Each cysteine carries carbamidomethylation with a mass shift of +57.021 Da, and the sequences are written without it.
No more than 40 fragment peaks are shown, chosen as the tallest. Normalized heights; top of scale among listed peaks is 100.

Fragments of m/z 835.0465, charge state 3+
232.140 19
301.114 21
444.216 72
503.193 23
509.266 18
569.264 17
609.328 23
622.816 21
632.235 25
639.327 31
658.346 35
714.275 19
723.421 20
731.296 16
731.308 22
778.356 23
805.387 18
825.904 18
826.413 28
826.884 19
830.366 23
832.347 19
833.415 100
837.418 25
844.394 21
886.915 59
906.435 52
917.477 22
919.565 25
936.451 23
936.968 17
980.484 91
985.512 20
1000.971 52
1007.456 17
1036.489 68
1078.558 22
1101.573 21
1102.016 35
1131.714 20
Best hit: GNEMAEVLMDFPQLTM(ox)TLPDGR with a sodium ion in place of a proton (+21.982 Da) (unlocalised)
Probability correct: 90%
Alternative assignments: none
Ion assignments:
ion	m/z
y2	232.14
y4	444.22
y6	658.35
y7	805.39
y8	906.44
y11^2	622.82
y14^2	830.37
y15^2	886.92
y16^2	936.45
y17^2	1000.97
y18^2	1036.49
y19^2	1102.02
b3	301.11
b5	503.19
b6	632.24
b7	731.31
b8	844.39
b7-NH3	714.28

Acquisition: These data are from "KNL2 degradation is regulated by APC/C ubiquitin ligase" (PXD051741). Origin (species): Arabidopsis thaliana. Conditions of this sample: extract: IgG bead affinity purification, in-gel tryptic digest. Digestion of the proteins employed trypsin. Data acquired on maXis.